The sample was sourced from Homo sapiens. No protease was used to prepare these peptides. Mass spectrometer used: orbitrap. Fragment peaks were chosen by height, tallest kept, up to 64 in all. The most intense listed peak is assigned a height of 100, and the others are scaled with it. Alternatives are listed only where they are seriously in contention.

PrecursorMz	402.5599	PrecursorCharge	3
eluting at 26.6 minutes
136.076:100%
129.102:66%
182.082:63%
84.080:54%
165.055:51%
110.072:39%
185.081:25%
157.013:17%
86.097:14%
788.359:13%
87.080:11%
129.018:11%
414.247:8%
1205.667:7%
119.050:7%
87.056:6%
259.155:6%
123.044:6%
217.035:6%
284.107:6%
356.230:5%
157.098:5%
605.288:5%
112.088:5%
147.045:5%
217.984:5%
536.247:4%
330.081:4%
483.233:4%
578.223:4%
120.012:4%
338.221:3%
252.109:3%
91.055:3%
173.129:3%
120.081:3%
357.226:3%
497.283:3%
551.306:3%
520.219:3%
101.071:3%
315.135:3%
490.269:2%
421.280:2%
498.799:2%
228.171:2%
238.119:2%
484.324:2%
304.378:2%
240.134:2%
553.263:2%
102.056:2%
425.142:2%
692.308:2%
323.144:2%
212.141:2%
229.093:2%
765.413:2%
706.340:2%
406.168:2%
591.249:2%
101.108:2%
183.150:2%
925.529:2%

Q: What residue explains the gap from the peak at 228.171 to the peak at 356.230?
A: The match is glutamine (Q): gap 128.059, residue mass 128.059.

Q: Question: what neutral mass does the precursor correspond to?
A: 1204.658 Da, the result of (m/z minus 1.00728) times 3.

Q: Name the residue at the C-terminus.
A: Tyrosine, i.e. Y.

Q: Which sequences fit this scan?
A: KVQKGVNNGVY, 99%

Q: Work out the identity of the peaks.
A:
immonium K-NH3	84.080
immonium N	87.056
immonium Q	101.071
a(1)	101.108
immonium Y	136.076
y(1)	182.082
b(2)	228.171
b(3)-H2O	338.221
b(3)	356.230
b(4)	484.324
b(9)	925.529
parent	1205.667

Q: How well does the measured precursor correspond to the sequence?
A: Theoretical m/z 402.5594; mass error +1.2 ppm.